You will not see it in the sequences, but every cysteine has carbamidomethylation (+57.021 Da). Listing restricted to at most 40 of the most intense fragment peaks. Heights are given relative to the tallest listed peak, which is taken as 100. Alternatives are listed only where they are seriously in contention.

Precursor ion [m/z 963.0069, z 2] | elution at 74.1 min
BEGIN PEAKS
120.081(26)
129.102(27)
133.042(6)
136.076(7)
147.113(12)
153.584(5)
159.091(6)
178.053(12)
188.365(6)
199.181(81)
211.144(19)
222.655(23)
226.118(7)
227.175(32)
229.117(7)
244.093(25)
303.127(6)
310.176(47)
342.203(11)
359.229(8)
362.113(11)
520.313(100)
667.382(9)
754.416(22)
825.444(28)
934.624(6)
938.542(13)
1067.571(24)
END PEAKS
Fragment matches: immonium F at 120.08; y1-H2O at 129.10; immonium Y at 136.08; y1 at 147.11; a2 at 199.18; PI internal at 211.14; b2 at 227.18; ID internal at 229.12; DQ internal at 244.09; QSS internal at 303.13; y2 at 310.18; b3 at 342.20; y4 at 520.31; y5 at 667.38; y6 at 754.42; y7 at 825.44; y8 at 938.54; y9 at 1067.57
Proposed peptide: IIDQSSNVEIASFPIYK picked at isotope +1 (0.90)
Calculated mass: 1922.9989 Da; Protein match: Rab GTPase-activating protein 1-like (RABGAP1L, Q5R372); Species: Homo sapiens; Precursor neutral mass: 1923.999 Da (M+1 peak)

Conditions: Species of origin: Homo sapiens. Sample conditions: material: colon tissue; method: LC-MS/MS, Q Exactive HF. The protease here was trypsin. Fragmentation mode: HCD.